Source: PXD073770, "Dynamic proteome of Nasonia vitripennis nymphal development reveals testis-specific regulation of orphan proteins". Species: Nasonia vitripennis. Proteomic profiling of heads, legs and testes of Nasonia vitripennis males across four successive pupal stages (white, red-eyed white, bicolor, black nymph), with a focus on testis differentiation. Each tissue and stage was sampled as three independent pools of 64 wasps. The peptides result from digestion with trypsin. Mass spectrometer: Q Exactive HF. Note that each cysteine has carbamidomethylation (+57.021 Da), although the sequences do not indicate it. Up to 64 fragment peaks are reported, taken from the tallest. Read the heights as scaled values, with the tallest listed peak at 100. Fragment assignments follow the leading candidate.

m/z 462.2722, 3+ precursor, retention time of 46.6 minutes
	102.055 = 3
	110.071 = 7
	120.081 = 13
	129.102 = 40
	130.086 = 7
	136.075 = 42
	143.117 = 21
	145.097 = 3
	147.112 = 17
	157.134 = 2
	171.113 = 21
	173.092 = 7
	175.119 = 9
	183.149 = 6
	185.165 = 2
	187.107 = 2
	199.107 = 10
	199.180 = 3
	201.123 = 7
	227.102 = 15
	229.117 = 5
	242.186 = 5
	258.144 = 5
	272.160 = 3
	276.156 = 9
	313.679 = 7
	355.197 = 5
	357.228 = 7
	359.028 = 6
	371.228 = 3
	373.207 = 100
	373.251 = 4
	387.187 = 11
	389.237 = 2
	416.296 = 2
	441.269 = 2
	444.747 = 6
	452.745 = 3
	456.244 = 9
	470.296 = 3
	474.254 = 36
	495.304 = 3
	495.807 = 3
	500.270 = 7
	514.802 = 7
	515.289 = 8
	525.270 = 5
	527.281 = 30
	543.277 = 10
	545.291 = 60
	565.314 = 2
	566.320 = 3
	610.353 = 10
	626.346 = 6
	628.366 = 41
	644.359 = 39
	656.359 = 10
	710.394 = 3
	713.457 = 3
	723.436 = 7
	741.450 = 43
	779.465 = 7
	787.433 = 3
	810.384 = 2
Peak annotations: 102.055 -> imm(E) | 129.102 -> y1-H2O | 130.086 -> y1-NH3 | 143.117 -> int(GL-CO) | 145.097 -> int(AT-CO) | 147.112 -> y1 | 171.113 -> int(GL) | 173.092 -> int(AT) | 187.107 -> y3++ | 199.107 -> int(TP) | 227.102 -> int(PE) | 229.117 -> y4-NH3++ | 242.186 -> b2 | 258.144 -> y2-H2O | 272.160 -> int(TGL) | 276.156 -> y2 | 313.679 -> y6-H2O++ | 355.197 -> y3-H2O | 371.228 -> b7++ | 373.207 -> y3 | 387.187 -> int(LDTG) | 456.244 -> y4-H2O | 470.296 -> b4 | 474.254 -> y4 | 527.281 -> y5-H2O | 545.291 -> y5 | 610.353 -> b6-H2O | 626.346 -> y6-H2O | 628.366 -> b6 | 644.359 -> y6 | 713.457 -> a7 | 723.436 -> b7-H2O | 741.450 -> b7
Best hit: IKLDTGLVATPEK [99%]
Error: -1.8 ppm | Cleavages seen: 9 of 12 | Protein's organism: Nasonia vitripennis